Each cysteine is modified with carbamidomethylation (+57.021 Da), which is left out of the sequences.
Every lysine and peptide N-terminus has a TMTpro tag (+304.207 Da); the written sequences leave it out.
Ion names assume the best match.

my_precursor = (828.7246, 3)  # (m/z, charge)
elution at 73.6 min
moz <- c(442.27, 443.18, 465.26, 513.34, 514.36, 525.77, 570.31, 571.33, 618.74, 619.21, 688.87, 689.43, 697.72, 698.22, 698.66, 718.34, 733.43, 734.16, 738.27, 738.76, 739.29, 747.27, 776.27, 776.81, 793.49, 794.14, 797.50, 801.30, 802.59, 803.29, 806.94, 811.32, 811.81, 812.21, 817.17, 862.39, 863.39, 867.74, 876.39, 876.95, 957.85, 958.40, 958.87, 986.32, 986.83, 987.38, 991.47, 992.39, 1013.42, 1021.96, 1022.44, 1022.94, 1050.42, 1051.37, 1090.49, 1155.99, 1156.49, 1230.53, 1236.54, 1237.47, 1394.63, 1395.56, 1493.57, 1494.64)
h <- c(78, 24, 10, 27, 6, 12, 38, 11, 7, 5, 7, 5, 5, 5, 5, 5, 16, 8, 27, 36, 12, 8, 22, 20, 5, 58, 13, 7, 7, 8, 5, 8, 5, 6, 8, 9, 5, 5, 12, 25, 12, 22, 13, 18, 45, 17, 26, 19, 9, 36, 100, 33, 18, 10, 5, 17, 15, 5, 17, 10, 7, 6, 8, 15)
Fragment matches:
- 442.27: y4+
- 513.34: y5+ +A
- 570.31: y6+ +G
- 733.43: y7+ +Y
- 862.39: y8+ +E
- 991.47: y9+ +E
- 1090.49: y10+ +V
- 718.34: y13++ +WGT
- 465.26: b1+ +C
- 1050.42: b6+
- 525.77: b6++
- 1236.54: b7+ +W
- 618.74: b7++
- 1394.63: b9+ +GT
- 697.72: b9++
- 1493.57: b10+ +V
- 747.27: b10++
- 811.81: b11++ +E
- 876.39: b12++ +E
- 958.40: b13++ +Y
- 986.83: b14++ +G
- 1022.44: b15++ +A
- 1155.99: b18++ +PAV
- 1230.53: y12-H2O+
- 688.87: b9-H2O++
- 443.18: y4+ isotope
- 514.36: y5+ isotope
- 571.33: y6+ isotope
- 863.39: y8+ isotope
- 992.39: y9+ isotope
- 1051.37: b6+ isotope
- 1237.47: b7+ isotope
- 1395.56: b9+ isotope
Putative peptide: CPECQAWGTVEEYGAPAVR
Match confidence: firm, 99%
Molecular formula: C101[13C]7H163N27[15N]2O34S2
Mass error: -0.6 ppm
Bond coverage: 11 of 18
Protein match: DNA repair protein RadA (radA, A0A291QD67)
Location: 33-51
Order taken from the database: P2-A6, G8-T9, P16-V18

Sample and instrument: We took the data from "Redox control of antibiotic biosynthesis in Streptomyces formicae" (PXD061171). Organism: Streptomyces formicae. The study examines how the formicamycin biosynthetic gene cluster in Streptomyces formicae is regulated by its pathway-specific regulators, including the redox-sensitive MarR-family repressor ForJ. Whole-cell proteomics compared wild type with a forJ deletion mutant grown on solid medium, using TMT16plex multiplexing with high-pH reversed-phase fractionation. Conditions of this sample: material: whole-cell biomass; medium: SFM agar; time: 5 days growth. The proteins underwent trypsin digestion. The mass spectrometer used was Orbitrap Eclipse, with CID as the fragmentation method. Fragment tolerance: 0.5 m/z.